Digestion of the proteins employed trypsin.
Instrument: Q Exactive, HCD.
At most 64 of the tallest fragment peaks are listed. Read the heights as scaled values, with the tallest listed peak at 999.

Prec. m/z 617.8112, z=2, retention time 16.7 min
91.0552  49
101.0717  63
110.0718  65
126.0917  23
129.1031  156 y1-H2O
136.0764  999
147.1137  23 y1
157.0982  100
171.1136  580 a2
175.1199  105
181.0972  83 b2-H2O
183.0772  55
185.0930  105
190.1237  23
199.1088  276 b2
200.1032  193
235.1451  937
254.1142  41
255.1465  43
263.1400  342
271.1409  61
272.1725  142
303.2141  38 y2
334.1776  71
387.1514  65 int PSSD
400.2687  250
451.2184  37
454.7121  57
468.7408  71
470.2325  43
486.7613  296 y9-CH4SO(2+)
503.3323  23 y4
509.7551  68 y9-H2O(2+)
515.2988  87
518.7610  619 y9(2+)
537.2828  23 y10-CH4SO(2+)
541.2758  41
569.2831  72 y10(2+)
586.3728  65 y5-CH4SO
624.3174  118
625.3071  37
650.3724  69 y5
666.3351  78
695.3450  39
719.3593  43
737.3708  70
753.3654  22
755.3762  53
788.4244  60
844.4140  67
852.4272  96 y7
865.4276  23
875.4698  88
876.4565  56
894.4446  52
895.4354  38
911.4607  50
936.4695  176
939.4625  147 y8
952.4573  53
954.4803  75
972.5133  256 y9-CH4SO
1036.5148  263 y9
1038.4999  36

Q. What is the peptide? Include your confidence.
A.
1. PTPSSDM(ox)TVRK (firm)

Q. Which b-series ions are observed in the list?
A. b2.

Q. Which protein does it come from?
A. Arf-GAP with SH3 domain, ANK repeat and PH domain-containing protein 1 (ASAP1, Q9ULH1), residues 530 to 540.

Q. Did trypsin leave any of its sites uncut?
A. The number of missed sites is 1: after R10.

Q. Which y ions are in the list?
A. y1, y2, y4, y5, y7, y8, y9 and y10.